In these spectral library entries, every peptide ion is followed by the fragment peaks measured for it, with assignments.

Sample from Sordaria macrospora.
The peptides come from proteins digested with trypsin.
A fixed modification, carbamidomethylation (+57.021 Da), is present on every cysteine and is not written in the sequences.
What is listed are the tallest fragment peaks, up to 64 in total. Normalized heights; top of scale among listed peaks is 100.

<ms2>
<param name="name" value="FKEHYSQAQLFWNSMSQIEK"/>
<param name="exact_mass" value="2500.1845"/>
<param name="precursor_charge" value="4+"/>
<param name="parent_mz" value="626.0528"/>
<mass>187.086 190.053 199.180 200.103 201.123 202.082 212.103 216.041 216.097 226.081 227.175 229.117 234.107 244.092 262.149 267.107 276.154 284.103 301.128 301.790 331.068 334.158 372.226 389.237 422.180 424.181 496.237 504.749 517.298 520.228 535.265 537.261 585.282 589.258 589.749 604.329 681.345 699.378 700.365 735.370 778.292 779.290 780.295 803.406 822.401 849.299 865.332 867.330 868.319 911.466 918.437 919.420 936.453 966.391 967.398 991.464 1105.477 1119.508 1122.524 1177.495 1179.487 1232.596 1379.636 1379.672</mass>
<rel_int>11 6 39 6 9 5 18 9 22 6 34 5 4 6 5 4 6 10 7 10 6 7 4 15 16 11 8 6 4 5 20 8 7 5 4 60 5 13 9 37 11 21 40 5 40 5 41 100 21 7 8 18 35 6 14 8 7 47 7 12 8 26 5 17</rel_int>
<assignment>"" "" "" "" "" "" "" "" "" "" "" "" "" "" "" "" "y2" "" "" "" "" "" "" "y3" "" "" "b8(2+)" "" "y4" "" "" "" "" "" "" "y5" "b11-H2O(2+)" "" "" "y6" "" "" "" "" "y7" "" "" "" "" "" "y8-H2O" "y8-NH3" "y8" "" "" "b8" "" "b9" "y9" "" "" "b10" "" "b11"</assignment>
</ms2>
Posterior probability: 0.99